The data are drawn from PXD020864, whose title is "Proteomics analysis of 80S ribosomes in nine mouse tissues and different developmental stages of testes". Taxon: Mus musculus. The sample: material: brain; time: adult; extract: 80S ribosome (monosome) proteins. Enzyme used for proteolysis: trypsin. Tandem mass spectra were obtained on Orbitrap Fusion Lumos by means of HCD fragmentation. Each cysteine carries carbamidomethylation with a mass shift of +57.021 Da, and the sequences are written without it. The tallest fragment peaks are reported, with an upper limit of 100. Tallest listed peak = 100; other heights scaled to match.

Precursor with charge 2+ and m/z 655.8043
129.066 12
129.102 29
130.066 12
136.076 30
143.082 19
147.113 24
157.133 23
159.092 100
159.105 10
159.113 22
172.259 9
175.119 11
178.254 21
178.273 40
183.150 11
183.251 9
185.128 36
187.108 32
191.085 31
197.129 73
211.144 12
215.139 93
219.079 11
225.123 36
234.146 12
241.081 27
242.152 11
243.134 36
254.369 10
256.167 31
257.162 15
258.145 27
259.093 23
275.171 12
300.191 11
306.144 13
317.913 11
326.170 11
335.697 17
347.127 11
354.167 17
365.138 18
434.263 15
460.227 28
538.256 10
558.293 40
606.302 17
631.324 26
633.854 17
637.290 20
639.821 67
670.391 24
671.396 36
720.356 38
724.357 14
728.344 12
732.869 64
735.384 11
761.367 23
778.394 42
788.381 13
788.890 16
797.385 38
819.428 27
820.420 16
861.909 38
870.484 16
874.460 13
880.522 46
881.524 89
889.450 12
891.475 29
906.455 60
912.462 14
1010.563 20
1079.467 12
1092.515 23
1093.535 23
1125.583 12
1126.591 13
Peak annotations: 147.113 y1 +K, 234.146 y2 +S, 434.263 y4 +SI, 606.302 y6 +GD, 720.356 y7 +N, 819.428 y8 +V, 906.455 y9 +S, 1092.515 y10 +W, 219.079 b2 +SM, 129.102 y1-H2O, 538.256 y10-NH3++, 191.085 a2, 159.092 imm. W
Best candidate: SMWSVNGDSISK [99%]
Mods: none
Formula: C55H87N15O20S
Calculated mass: 1309.5973 Da
Share of listed intensity explained: 19%
Cleavages seen: 8 of 11
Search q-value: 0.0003
Protein match: Synaptojanin-1 (Synj1, Q8CHC4)
Position in protein: 427-438
Taxon: Mus musculus
Measured neutral mass: 1309.594 Da
Residues the ladder does not order: S1-M2, G7-D8, S9-I10